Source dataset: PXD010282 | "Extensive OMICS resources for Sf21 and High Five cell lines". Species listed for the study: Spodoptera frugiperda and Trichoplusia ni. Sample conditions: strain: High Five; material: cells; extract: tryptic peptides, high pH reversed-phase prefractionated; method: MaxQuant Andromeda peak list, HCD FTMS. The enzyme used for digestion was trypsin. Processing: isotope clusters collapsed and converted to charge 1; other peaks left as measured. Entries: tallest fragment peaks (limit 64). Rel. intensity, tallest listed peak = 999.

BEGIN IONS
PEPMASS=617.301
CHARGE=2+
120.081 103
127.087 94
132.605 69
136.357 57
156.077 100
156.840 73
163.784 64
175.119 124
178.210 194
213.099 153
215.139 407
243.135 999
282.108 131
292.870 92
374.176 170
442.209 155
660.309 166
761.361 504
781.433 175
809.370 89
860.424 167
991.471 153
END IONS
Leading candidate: IEMVTAFTQGH (prob. 99%)
Monoisotopic mass: 1232.5860 Da; Explained intensity: 73%; Cleavage: one end was not made by the enzyme
Fragment assignments:
- y1, 156.08
- y2, 213.10
- y4, 442.21
- y6, 660.31
- y7, 761.36
- y8, 860.42
- y9, 991.47
- b2, 243.14
- b3, 374.18
- a2, 215.14
- immonium F, 120.08